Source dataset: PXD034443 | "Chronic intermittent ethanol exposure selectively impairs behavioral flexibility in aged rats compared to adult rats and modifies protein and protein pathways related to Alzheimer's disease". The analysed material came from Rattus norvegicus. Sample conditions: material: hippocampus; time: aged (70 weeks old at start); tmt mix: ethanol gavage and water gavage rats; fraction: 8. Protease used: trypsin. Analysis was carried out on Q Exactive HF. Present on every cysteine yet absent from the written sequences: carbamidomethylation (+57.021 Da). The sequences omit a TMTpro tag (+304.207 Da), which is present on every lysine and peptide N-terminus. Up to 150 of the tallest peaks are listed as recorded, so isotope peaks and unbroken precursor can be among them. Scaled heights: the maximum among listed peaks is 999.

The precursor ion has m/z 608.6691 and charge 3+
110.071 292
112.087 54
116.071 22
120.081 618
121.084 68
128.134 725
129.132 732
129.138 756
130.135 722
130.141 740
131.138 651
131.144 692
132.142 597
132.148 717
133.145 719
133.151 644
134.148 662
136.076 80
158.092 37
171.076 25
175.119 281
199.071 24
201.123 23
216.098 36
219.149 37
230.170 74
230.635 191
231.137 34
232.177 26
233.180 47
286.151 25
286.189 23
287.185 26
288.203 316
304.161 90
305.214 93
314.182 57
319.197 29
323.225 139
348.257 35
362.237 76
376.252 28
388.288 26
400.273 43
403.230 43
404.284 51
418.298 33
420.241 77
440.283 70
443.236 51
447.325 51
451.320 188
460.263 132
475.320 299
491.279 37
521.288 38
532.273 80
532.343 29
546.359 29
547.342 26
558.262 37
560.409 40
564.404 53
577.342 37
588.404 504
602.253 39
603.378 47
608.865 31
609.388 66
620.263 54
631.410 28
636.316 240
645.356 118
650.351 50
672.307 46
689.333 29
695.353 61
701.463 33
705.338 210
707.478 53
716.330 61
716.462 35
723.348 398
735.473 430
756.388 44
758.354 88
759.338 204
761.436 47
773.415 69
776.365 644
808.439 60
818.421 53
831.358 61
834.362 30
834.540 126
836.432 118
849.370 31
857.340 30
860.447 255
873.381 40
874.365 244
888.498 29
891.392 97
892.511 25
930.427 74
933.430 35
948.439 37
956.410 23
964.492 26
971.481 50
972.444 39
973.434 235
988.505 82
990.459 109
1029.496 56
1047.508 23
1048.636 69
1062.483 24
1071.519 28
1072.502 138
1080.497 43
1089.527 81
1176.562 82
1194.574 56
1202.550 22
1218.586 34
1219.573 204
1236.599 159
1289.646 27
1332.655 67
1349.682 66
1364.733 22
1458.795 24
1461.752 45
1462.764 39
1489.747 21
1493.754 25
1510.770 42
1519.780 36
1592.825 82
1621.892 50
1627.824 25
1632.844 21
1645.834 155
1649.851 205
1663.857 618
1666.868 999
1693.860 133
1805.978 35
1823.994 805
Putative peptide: GLIFVVDSNDRER
Match probability: 99%
Molecular formula: C73[13C]7H131N21[15N]2O25 | Cleavages seen: 11 of 12 | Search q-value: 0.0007 | Peptide ends: one end was not made by the enzyme | Residues the ladder does not order: N9-D10
Peak assignments: y1 +R 175.119, y2 +E 304.161, y3 +R 460.263, y3^2 230.635, y5 +ND 689.333, y6 +S 776.365, y7 +D 891.392, y8 +V 990.459, y9 +V 1089.527, y10 +F 1236.599, y11 +I 1349.682, b1 +G 362.237, b2 +L 475.320, b3 +I 588.404, b4 +F 735.473, b5 +V 834.540, b7 +VD 1048.636, b10 +SND 1364.733, y1-NH3 158.092, y2-H2O 286.151, y3-NH3 443.236, y4-NH3 558.262, y5-NH3 672.307, y6-H2O 758.354, y6-NH3 759.338, y7-H2O 873.381, y7-NH3 874.365, y8-H2O 972.444, y8-NH3 973.434, y9-H2O 1071.519, y9-NH3 1072.502, y10-H2O 1218.586, y10-NH3 1219.573, y11-NH3 1332.655, b12-NH3 1632.844, a2 447.325, a3 560.409, a4 707.478, precursor 1823.994, immonium R-NH3 112.087, immonium F 120.081, intact tag 305.214, reporter 128.134, reporter 129.132, reporter 129.138, reporter 130.135, reporter 130.141, reporter 131.138, reporter 131.144, reporter 132.142, reporter 132.148, reporter 133.145, reporter 133.151, reporter 134.148, immonium F M+1 121.084, y3^2 M+1 231.137